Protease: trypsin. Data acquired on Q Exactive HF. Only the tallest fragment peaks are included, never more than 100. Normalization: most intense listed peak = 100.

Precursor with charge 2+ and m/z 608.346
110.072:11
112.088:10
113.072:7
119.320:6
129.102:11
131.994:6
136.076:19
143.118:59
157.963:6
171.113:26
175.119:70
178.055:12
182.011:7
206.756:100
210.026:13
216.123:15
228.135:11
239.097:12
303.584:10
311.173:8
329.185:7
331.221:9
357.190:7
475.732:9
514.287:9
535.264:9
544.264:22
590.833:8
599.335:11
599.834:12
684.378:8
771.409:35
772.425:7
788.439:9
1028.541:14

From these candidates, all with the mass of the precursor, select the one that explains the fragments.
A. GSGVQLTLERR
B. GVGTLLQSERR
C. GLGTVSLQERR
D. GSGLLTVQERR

C = GLGTVSLQERR. b and y ion matches: 2 for A, 3 for B, 6 for C and 3 for D.

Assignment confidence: firm
Peak identities:
mz,ion
112.088,R-17 immonium
143.118,a2
171.113,b2
175.119,y1
228.135,b3
311.173,b4-18
329.185,b4
331.221,y2
514.287,y9-18^2+
599.335,precursor-18^2+
599.834,precursor-17^2+
684.378,y5-17
771.409,y6-17
788.439,y6